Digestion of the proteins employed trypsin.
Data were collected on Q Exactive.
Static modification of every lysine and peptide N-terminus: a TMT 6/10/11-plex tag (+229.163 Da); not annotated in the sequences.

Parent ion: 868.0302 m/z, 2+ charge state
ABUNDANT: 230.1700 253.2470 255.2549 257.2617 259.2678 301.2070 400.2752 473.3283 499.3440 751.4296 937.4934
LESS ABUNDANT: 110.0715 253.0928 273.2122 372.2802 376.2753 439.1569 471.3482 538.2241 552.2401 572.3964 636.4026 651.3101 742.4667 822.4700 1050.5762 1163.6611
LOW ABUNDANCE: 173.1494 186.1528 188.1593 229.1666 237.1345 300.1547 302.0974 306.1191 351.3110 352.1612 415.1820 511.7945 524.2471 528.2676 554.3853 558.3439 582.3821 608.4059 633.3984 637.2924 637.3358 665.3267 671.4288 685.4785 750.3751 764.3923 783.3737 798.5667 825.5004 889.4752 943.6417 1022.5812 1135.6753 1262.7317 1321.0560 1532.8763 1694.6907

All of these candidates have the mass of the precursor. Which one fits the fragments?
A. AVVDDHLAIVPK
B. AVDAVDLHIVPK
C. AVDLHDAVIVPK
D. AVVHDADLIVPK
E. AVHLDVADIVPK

D; AVVHDADLIVPK.

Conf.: confident
Peak assignments:
- 376.2753: y1 +K
- 473.3283: y2 +P
- 572.3964: y3 +V
- 685.4785: y4 +I
- 798.5667: y5 +L
- 301.2070: b1 +A
- 400.2752: b2 +V
- 499.3440: b3 +V
- 636.4026: b4 +H
- 751.4296: b5 +D
- 822.4700: b6 +A
- 937.4934: b7 +D
- 1050.5762: b8 +L
- 1163.6611: b9 +I
- 1262.7317: b10 +V
- 554.3853: y3-H2O
- 273.2122: a1
- 372.2802: a2
- 471.3482: a3
- 608.4059: a4
- 1022.5812: a8
- 237.1345: VH internal
- 253.0928: HD internal
- 300.1547: ADL internal
- 302.0974: DAD internal
- 352.1612: VHD internal
- 415.1820: DADL internal
- 439.1569: HDAD internal
- 110.0715: imm. H
- 230.1700: tag ion